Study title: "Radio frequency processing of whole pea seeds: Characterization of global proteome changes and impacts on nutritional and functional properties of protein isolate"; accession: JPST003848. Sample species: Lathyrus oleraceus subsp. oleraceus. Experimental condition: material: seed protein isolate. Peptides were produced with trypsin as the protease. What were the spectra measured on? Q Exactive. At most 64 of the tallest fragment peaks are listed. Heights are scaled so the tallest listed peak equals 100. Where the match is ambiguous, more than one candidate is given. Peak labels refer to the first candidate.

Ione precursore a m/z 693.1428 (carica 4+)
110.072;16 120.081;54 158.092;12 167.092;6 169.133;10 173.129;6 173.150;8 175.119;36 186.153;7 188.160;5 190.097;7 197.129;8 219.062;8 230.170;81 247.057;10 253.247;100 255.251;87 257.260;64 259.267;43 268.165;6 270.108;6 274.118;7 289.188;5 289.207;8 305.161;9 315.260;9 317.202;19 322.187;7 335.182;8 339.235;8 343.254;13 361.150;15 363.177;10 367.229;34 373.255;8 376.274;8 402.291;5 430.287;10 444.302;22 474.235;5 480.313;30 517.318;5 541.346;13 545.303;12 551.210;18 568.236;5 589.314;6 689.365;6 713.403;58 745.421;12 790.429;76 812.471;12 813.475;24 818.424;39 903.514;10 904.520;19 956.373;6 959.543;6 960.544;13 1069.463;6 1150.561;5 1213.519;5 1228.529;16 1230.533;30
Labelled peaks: 175.119: y1 | 373.255: y3 | 545.303: y5 | 745.421: y7 | 367.229: b1 | 480.313: b2 | 289.188: b3(2+) | 158.092: y1-17 | 339.235: a1 | 110.072: Imm-H | 230.170: whole tag
Possible sequences:
  [TMT6plex]-HIPVISDK[TMT6plex]EMLGM[Oxidation]VSIGDVVR [about even]
  [TMT6plex]-HIPVISDK[TMT6plex]EM[Oxidation]LGMVSIGDVVR [less likely]
Taxon: Pisum sativum; Neutral mass: 2768.542 Da